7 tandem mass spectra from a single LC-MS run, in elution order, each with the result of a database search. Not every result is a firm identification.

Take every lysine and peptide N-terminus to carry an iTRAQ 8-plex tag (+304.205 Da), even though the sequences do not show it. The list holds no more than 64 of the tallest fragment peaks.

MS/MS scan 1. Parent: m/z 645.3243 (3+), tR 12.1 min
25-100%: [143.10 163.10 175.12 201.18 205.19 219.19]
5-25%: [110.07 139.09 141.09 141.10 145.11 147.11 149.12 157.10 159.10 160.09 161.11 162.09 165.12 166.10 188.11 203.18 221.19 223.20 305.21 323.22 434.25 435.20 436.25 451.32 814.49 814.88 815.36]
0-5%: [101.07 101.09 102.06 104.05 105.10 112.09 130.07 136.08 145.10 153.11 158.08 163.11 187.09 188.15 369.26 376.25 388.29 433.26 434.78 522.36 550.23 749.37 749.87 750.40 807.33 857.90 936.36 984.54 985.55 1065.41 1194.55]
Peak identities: 175.12 (y1 +R), 435.20 (y3 +ME), 550.23 (y4 +D), 807.33 (y6 +QE), 936.36 (y7 +E), 1065.41 (y8 +E), 749.37 (y9++ +K), 436.25 (b1 +M), 434.78 (b2++ +K), 101.07 (imm Q), 102.06 (imm E), 104.05 (imm M), 112.09 (imm R-NH3), 305.21 (whole tag), 749.87 (y9++ isotope)
Interpretation: MKEEQEDMER selected as M+1, 90%
Elemental formula: C65[13C]14H133N21[15N]2O28S2

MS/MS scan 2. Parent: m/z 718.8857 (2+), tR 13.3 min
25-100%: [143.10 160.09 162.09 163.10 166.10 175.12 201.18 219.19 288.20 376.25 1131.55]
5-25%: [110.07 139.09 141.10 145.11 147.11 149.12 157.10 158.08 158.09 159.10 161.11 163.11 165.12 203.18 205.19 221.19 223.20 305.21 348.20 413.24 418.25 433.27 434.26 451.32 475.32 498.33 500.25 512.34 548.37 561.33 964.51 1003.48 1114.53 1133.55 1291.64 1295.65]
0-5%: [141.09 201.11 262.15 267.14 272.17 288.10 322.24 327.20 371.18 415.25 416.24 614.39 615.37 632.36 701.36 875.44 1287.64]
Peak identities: 175.12 (y1 +R), 288.20 (y2 +L), 875.44 (y7), 433.27 (b1 +Q), 561.33 (b2 +Q), 632.36 (b3 +A), 158.09 (y1-NH3), 305.21 (whole tag)
Interpretation: QQAQQMELR selected as M+1, 75%; or QQAAARMNSR, 5%; or something unlisted, 20%
More than one peptide fits the precursor and some of the fragments.

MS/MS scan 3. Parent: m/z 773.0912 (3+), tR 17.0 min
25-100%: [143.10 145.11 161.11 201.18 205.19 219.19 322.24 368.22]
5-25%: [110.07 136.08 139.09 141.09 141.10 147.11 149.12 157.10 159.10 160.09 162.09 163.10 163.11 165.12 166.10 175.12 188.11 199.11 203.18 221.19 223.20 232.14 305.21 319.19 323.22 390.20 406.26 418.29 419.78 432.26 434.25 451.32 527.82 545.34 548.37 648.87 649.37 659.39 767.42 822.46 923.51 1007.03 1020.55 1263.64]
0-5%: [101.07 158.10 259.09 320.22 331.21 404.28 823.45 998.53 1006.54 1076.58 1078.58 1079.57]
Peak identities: 175.12 (y1 +R), 232.14 (y2 +G), 331.21 (y3 +V), 432.26 (y4 +T), 545.34 (y5 +I), 659.39 (y6 +N), 822.46 (y7 +Y), 923.51 (y8 +T), 1020.55 (y9 +P), 1263.64 (y12 +GGE), 406.26 (b1 +T), 419.78 (b2++ +K), 527.82 (b4++ +SQ[Deamidated]), 649.37 (b7++ +GGE), 767.42 (p-NH3+++), 136.08 (imm Y)
Interpretation: TKSQ[Deamidated]GGEPTYNITVGR, 85%; or something unlisted, 15%
Elemental formula: C86[13C]14H165N27[15N]2O33

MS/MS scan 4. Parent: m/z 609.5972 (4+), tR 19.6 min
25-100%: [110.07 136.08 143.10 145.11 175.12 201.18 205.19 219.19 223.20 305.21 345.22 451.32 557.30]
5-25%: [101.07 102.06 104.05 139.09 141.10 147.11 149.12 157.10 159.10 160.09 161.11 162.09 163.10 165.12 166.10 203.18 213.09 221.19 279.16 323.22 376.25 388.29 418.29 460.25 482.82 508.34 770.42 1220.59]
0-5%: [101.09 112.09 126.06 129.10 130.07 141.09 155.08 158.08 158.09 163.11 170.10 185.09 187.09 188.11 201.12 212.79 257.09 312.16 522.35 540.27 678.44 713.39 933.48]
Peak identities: 175.12 (y1 +R), 345.22 (y3 +VA), 460.25 (y4 +D), 557.30 (y5 +P), 279.16 (y5++), 713.39 (y7 +GV), 770.42 (y8 +G), 933.48 (y9 +Y), 1220.59 (y12 +TGE), 418.29 (b1 +I), 482.82 (b3++ +KN), 158.09 (y1-NH3), 540.27 (y5-NH3), 312.16 (VPD internal), 102.06 (imm E), 110.07 (imm H), 112.09 (imm R-NH3), 136.08 (imm Y), 305.21 (whole tag)
Interpretation: IKNHLTGEYGGVPDVAR selected as M+1, 99%
Elemental formula: C94[13C]14H176N30[15N]2O31

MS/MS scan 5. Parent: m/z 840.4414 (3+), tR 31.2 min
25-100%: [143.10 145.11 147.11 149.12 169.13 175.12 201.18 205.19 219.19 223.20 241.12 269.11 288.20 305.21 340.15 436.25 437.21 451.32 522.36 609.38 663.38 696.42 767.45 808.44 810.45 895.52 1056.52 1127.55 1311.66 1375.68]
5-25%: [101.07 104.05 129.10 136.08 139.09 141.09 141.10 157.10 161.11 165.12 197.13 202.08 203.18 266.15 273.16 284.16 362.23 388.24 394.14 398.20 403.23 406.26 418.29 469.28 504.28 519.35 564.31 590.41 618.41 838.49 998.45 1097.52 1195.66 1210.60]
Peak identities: 451.32 (y1 +K), 522.36 (y2 +A), 609.38 (y3 +S), 696.42 (y4 +S), 767.45 (y5 +A), 838.49 (y6 +A), 895.52 (y7 +G), 1195.66 (y11), 436.25 (b1 +M), 564.31 (b3 +GA), 663.38 (b4 +V), 810.45 (b5 +F), 1056.52 (b7 +MD), 1127.55 (b8 +A), 202.08 (SGG internal), 266.15 (PVS-H2O internal), 284.16 (PVS internal), 394.14 (FMD internal), 398.20 (PVSGG internal), 104.05 (imm M), 305.21 (whole tag)
Interpretation: MGAVFMDAPVSGGVGAASSAK selected as M+1, 99%
Elemental formula: C95[13C]14H180N28[15N]2O33S2

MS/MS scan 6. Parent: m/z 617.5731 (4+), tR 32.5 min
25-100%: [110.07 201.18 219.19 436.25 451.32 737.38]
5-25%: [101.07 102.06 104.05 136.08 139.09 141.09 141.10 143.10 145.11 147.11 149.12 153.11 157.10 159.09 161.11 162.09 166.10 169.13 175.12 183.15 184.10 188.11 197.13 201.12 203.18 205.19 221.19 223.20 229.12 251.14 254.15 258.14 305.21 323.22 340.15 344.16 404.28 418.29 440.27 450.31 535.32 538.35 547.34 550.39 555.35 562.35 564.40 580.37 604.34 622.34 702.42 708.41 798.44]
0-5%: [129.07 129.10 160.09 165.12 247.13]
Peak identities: 451.32 (y1 +K), 580.37 (y2 +E), 708.41 (y4 +GA), 436.25 (b1 +M), 535.32 (b2 +V), 622.34 (b3 +S), 737.38 (b4 +D), 562.35 (y2-H2O), 604.34 (b3-H2O), 102.06 (imm E), 104.05 (imm M), 110.07 (imm H), 159.09 (imm W), 305.21 (whole tag)
Interpretation: MVSDIN[Deamidated]GAWHTLEGAEK, 65%; or something unlisted, 35%

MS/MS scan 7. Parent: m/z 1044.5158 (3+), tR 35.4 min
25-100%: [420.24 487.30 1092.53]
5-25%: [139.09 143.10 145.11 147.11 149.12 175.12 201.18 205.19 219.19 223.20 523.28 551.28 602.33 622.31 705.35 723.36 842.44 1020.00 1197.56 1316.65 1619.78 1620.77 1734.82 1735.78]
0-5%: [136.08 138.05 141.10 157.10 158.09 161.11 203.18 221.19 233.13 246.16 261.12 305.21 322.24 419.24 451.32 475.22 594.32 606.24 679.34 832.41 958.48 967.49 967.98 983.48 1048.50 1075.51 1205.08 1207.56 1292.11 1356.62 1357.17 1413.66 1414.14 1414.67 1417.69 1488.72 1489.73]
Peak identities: 175.12 (y1 +R), 246.16 (y2 +A), 487.30 (y4 +LQ), 602.33 (y5 +D), 832.41 (y7 +TE), 1092.53 (y9 +PY), 1207.56 (y10 +D), 967.49 (y16++), 420.24 (b1 +D), 551.28 (b2 +M), 622.31 (b3 +A), 723.36 (b4 +T), 983.48 (b6 +PY), 1197.56 (b8 +VD), 1020.00 (b15++), 158.09 (y1-NH3), 1075.51 (y9-NH3), 958.48 (y16-H2O++), 705.35 (b4-H2O), 523.28 (a2), 594.32 (a3), 233.13 (PY-CO internal), 261.12 (PY internal), 475.22 (PYVD internal), 606.24 (PYTED internal), 136.08 (imm Y), 305.21 (whole tag)
Interpretation: DMATPYVDNLRETLDPYTEDLQAR selected as M+1, 98%
Elemental formula: C128[13C]7H212N35[15N]O47S

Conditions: This one is from Acanthochromis polyacanthus. Sample conditions: material: whole brain; time: juvenile, 5 weeks old; extract: protein, tryptic peptides, SCX fractionated; mixed channels: control and elevated CO2 (short-term, long-term, inter-generational) for sensitive and tolerant parental phenotypes. Protein cleavage by trypsin. Analysis was carried out on Q Exactive HF.